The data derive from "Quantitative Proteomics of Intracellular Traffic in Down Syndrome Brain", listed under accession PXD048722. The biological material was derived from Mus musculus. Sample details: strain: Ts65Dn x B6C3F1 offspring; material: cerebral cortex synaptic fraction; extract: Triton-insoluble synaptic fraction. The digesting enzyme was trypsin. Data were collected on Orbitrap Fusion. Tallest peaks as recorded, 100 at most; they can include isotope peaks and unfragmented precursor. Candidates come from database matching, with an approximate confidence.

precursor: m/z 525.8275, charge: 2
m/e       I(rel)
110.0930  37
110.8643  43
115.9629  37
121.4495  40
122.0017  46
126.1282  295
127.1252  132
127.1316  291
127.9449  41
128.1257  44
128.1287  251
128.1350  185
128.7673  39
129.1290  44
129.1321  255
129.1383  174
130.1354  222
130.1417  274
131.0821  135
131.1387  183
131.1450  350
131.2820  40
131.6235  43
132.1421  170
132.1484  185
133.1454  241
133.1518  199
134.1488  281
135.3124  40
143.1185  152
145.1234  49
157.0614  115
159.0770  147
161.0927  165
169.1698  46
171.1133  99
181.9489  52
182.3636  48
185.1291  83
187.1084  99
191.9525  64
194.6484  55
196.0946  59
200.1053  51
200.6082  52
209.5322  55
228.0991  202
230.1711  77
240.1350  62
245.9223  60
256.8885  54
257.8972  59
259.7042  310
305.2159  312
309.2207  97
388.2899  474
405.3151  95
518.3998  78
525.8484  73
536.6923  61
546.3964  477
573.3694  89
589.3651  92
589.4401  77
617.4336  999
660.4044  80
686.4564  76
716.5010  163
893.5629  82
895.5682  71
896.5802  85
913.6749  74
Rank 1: K[TMTpro]LAVSSAA (long shot)
Neutral mass: 1049.640 Da
Ion assignments:
126.1282 → tag reporter
127.1252 → tag reporter
127.1316 → tag reporter
128.1257 → tag reporter
128.1287 → tag reporter
128.1350 → tag reporter
129.1290 → tag reporter
129.1321 → tag reporter
129.1383 → tag reporter
130.1354 → tag reporter
130.1417 → tag reporter
131.1387 → tag reporter
131.1450 → tag reporter
132.1421 → tag reporter
132.1484 → tag reporter
133.1454 → tag reporter
133.1518 → tag reporter
134.1488 → tag reporter
161.0927 → y2
305.2159 → tag ion
405.3151 → a1
518.3998 → a2
546.3964 → b2
589.4401 → a3
617.4336 → b3
716.5010 → b4